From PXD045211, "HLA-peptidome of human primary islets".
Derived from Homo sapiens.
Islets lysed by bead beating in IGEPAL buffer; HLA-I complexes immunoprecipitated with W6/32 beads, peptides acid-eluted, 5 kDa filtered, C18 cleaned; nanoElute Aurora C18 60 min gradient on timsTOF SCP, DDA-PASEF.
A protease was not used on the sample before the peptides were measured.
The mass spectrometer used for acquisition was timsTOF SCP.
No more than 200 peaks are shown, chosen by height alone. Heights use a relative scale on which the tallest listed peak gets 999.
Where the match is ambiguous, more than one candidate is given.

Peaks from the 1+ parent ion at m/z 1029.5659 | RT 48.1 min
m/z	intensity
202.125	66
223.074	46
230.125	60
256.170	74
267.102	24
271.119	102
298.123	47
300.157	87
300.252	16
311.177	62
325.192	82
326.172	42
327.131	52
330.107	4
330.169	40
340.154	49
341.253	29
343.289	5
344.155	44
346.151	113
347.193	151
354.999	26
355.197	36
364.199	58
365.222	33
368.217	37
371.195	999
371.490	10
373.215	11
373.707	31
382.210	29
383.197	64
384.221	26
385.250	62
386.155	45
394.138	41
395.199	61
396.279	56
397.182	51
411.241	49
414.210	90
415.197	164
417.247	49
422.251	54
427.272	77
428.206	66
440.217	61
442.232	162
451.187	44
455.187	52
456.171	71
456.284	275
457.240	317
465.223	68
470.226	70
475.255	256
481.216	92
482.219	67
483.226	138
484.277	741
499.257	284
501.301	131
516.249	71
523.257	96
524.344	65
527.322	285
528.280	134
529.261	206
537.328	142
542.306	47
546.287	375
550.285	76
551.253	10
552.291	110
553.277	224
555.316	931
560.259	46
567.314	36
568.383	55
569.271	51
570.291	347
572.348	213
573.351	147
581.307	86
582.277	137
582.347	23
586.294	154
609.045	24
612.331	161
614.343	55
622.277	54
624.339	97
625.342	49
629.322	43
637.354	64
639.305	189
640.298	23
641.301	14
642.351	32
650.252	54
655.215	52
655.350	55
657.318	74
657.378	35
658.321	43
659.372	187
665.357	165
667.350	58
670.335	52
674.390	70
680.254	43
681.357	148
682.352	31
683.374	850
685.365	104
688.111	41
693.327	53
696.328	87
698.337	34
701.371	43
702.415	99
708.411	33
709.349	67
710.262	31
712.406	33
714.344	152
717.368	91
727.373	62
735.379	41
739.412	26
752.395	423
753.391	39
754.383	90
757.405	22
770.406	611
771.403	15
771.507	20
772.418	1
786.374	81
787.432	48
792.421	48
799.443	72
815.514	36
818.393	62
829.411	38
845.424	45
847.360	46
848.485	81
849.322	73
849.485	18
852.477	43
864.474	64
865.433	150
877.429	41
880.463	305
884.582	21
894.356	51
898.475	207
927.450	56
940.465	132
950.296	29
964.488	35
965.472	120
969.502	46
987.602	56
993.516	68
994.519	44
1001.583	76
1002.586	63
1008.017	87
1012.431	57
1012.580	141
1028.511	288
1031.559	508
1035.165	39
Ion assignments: 256.170 b3, 300.157 internal LAD, 344.155 internal QSQ, 347.193 y3, 371.195 b4, 415.197 internal AQSQ, 456.284 a5, 457.240 y4-H2O, 475.255 y4, 484.277 b5, 527.322 a6, 528.280 y5-H2O, 529.261 y5-NH3, 546.287 y5, 555.316 b6, 642.351 y6-NH3, 659.372 y6, 665.357 b7-H2O, 683.374 b7, 752.395 b8-H2O, 753.391 b8-H2O isotope, 770.406 b8, 771.403 b8 isotope, 772.418 b8 2nd isotope, 845.424 y8, 880.463 b9-H2O, 898.475 b9
Putative IDs:
- ALADIAQSQL (98%)
Modifications: none; Calculated monoisotopic mass: 1028.5502 Da; Error: +8.2 ppm; Explained intensity: 43%; Bond coverage: 8 of 9; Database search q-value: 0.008; From protein: Mediator of RNA polymerase II transcription subunit 21 (MED21, Q13503); Protein's organism: Homo sapiens; Neutral mass: 1028.559 Da; Stretches of unproven order: A1-L2